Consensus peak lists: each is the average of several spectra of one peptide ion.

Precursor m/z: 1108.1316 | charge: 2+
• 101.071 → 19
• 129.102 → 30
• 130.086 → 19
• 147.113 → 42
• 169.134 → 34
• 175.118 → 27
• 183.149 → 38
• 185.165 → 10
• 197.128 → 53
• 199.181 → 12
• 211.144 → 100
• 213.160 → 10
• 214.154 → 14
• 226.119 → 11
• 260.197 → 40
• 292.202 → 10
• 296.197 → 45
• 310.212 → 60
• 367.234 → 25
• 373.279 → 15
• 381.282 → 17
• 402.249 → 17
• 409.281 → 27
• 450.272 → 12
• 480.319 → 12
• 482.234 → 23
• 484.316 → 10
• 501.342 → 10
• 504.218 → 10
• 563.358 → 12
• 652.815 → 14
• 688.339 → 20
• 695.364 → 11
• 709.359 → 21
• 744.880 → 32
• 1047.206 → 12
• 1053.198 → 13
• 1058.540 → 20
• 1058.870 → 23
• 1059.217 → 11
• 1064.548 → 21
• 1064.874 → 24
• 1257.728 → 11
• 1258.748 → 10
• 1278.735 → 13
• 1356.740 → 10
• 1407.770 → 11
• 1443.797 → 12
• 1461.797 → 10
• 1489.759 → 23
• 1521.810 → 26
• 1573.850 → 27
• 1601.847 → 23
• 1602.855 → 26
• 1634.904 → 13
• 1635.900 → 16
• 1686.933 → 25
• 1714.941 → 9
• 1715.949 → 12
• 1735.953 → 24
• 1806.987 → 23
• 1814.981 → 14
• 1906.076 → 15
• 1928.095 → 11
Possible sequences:
* LPVVATLNELSEEALIQILK with a sodium ion in place of a proton (+21.982 Da) (unlocalised), very high, 99%
Protein match: ATP-dependent Clp protease ATP-binding subunit ClpX (clpX, P0A6H1)
Assignments:
211.144  b2
310.212  b3
197.128  int. PV
296.197  int. PVV
147.113  y1
260.197  y2
183.149  a2
169.134  int. PV-CO
129.102  y1-H2O
409.281  b4
1573.850  a15
1521.810  y13
1602.855  b15 isotope
1686.933  a16
367.234  int. PVVA
1735.953  y15
1601.847  b15
1806.987  y16
101.071  Imm-Q
130.086  y1-NH3
381.282  a4
1635.900  y14 isotope
373.279  y3
1906.076  y17
1634.904  y14
563.358  b6-H2O
480.319  b5
1715.949  b16 isotope
1407.770  y12
292.202  b3-H2O
484.316  y4-NH3
501.342  y4
1714.941  b16

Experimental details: The sample is from Escherichia coli. Ions fragmented via HCD.